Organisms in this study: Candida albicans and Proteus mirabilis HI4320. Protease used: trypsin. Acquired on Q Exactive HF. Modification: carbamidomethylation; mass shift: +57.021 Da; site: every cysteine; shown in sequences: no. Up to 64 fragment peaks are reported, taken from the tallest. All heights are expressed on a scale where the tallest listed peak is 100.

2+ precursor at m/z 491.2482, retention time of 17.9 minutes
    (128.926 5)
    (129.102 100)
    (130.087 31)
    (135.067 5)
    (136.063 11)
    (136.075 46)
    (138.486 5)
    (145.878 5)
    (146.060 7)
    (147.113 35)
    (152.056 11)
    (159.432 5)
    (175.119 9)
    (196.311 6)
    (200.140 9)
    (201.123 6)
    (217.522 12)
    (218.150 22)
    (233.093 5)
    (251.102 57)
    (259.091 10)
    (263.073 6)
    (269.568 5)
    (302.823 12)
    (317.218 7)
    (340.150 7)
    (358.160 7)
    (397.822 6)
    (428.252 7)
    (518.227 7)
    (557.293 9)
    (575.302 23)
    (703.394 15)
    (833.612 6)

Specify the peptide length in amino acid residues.
Residue count: 8.

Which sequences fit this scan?
1) DYKEEVAK, probability 0.99

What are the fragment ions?
147.11 (y1); 218.15 (y2); 317.22 (y3); 575.30 (y5); 703.39 (y6); 129.10 (y1-H2O); 130.09 (y1-NH3); 200.14 (y2-H2O); 201.12 (y2-NH3); 428.25 (y4-H2O); 557.29 (y5-H2O); 518.23 (b4-H2O); 251.10 (a2); 259.09 (int(EE)); 340.15 (int(EEV-H2O)); 358.16 (int(EEV)); 136.08 (Imm-Y)

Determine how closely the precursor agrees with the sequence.
Expected m/z 491.2480; deviation +0.4 ppm.